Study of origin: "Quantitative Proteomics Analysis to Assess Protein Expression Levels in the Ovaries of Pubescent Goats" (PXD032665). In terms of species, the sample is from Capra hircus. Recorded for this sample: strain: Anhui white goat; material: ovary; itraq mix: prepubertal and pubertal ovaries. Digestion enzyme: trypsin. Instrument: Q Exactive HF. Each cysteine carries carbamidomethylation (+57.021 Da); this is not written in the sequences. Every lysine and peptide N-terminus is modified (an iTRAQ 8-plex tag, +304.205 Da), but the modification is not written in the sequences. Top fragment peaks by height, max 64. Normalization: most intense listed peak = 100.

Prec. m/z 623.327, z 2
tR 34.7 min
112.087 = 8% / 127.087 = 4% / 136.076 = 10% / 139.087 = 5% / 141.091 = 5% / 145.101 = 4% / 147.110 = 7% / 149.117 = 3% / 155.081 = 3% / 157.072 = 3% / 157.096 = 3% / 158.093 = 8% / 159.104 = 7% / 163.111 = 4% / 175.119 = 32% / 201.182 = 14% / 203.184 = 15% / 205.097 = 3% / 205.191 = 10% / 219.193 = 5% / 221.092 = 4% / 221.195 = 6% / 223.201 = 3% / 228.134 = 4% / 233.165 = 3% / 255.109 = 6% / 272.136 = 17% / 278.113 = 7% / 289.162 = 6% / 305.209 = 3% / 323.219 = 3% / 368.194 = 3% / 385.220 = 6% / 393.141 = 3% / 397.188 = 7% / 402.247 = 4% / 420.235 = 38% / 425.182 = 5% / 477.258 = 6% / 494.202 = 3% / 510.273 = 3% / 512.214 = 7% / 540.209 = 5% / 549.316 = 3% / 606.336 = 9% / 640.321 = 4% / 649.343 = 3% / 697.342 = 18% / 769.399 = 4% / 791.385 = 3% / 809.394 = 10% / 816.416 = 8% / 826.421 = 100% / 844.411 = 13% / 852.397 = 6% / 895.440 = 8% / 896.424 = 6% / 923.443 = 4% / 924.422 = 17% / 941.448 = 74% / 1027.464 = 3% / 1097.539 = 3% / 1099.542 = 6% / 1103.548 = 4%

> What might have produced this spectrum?
N[+0.9840]GYGFINR
ID confidence: 0.99

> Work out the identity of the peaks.
m/z 175.12: y1 +R
m/z 289.16: y2 +N
m/z 402.25: y3 +I
m/z 549.32: y4 +F
m/z 606.34: y5 +G
m/z 769.40: y6 +Y
m/z 826.42: y7 +G
m/z 420.24: b1 +N[+0.9840]
m/z 477.26: b2 +G
m/z 640.32: b3 +Y
m/z 697.34: b4 +G
m/z 844.41: b5 +F
m/z 158.09: y1-NH3
m/z 272.14: y2-NH3
m/z 385.22: y3-NH3
m/z 809.39: y7-NH3
m/z 816.42: a5
m/z 205.10: int GF
m/z 221.09: int GY
m/z 228.13: int IN
m/z 278.11: int GYG
m/z 425.18: int GYGF
m/z 112.09: imm(R-NH3)
m/z 136.08: imm(Y)